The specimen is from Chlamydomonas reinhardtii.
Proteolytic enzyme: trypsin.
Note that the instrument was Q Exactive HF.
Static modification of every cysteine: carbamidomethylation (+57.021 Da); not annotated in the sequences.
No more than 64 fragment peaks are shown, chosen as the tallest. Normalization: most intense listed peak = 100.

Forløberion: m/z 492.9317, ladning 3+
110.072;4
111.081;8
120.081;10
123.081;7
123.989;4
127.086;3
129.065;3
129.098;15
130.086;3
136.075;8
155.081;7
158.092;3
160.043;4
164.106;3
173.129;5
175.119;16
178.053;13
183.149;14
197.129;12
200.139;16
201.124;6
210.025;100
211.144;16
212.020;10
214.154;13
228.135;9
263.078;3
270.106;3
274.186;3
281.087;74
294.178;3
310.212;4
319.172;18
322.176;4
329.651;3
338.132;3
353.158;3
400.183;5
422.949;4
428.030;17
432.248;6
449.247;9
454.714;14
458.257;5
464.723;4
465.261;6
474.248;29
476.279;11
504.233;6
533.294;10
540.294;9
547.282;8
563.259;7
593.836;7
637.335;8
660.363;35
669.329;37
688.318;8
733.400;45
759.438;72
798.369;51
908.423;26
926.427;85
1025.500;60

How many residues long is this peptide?
The peptide has 12 residues.

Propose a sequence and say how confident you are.
QLPLVQEEEHVR
Probability: 99%
Close rivals: -

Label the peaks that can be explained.
110.072 (H immonium) | 158.092 (y1-NH3) | 175.119 (y1) | 214.154 (a2) | 274.186 (y2) | 310.212 (int. PLV) | 322.176 (b3-NH3) | 454.714 (y7-H2O²⁺) | 540.294 (y4) | 669.329 (y5) | 798.369 (y6) | 908.423 (y7-H2O) | 926.427 (y7) | 1025.500 (y8)